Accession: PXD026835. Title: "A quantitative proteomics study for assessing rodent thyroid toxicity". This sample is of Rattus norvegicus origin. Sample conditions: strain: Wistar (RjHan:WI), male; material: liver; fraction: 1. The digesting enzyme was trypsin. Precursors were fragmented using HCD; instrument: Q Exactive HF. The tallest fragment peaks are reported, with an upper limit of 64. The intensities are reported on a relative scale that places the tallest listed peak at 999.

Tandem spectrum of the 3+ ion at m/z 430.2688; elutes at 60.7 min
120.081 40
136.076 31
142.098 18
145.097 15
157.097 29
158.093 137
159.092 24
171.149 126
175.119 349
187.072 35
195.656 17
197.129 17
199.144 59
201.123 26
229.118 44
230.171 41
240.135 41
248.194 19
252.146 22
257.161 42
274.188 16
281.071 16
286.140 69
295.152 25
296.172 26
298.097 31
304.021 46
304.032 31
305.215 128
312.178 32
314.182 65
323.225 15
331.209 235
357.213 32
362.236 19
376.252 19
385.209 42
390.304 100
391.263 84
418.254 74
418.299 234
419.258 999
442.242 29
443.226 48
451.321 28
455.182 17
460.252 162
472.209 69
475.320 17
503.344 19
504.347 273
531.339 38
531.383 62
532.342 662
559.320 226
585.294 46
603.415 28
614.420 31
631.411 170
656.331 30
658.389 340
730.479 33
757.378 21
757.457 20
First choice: (tmtpro)-NIVVVEGVR - firm
Elemental formula: C51[13C]7H102N14[15N]2O16 | Mass error: +0.8 ppm | Bonds covered: 8 of 8 | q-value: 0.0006 | Protein's organism: Rattus norvegicus | Residues whose order the peaks leave open: none
Matched peaks: [(157.10, "int. GV"), (158.09, "y1-NH3"), (171.15, "int. VV-CO"), (175.12, "y1"), (187.07, "int. EG"), (199.14, "int. VV"), (201.12, "int. VE-CO"), (229.12, "int. VE"), (257.16, "y2-NH3"), (274.19, "y2"), (286.14, "int. VEG"), (305.22, "cleaved tag"), (314.18, "y3-NH3"), (331.21, "y3"), (385.21, "int. VVEG"), (391.26, "a1"), (419.26, "b1"), (442.24, "y4-H2O"), (443.23, "y4-NH3"), (460.25, "y4"), (504.35, "a2"), (532.34, "b2"), (559.32, "y5"), (603.42, "a3"), (631.41, "b3"), (658.39, "y6"), (730.48, "b4"), (757.46, "y7")]